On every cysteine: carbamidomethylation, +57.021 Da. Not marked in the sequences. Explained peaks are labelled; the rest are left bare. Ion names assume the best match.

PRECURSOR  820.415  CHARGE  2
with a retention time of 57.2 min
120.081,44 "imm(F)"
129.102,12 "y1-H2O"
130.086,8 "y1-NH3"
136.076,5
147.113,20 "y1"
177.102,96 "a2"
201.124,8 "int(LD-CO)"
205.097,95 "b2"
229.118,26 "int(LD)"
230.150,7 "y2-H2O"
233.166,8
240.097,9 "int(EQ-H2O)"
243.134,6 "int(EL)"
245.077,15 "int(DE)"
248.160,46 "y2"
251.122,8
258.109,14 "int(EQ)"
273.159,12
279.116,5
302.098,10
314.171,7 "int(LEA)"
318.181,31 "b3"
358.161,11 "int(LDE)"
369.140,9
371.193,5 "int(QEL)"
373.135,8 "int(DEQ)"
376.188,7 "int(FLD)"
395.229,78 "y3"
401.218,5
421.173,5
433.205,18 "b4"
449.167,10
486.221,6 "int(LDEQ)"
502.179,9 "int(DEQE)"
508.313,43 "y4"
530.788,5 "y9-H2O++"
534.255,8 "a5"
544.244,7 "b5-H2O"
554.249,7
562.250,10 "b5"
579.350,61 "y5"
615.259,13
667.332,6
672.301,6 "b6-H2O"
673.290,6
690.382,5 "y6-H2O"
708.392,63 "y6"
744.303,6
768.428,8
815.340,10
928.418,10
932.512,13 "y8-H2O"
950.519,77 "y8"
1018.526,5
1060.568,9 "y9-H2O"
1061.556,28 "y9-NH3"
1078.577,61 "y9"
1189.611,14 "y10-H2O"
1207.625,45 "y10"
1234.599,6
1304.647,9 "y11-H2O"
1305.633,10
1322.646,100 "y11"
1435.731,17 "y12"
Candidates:
1. GFLDEQELEALFTK (confident)
PTMs: none
Matched intensity: 88%
Bonds covered: 11 of 13
Protein's organism: Homo sapiens
Order not shown by the fragments: G1-F2, E7-L8

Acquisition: organism=Homo sapiens. MS/MS fragmentation: HCD.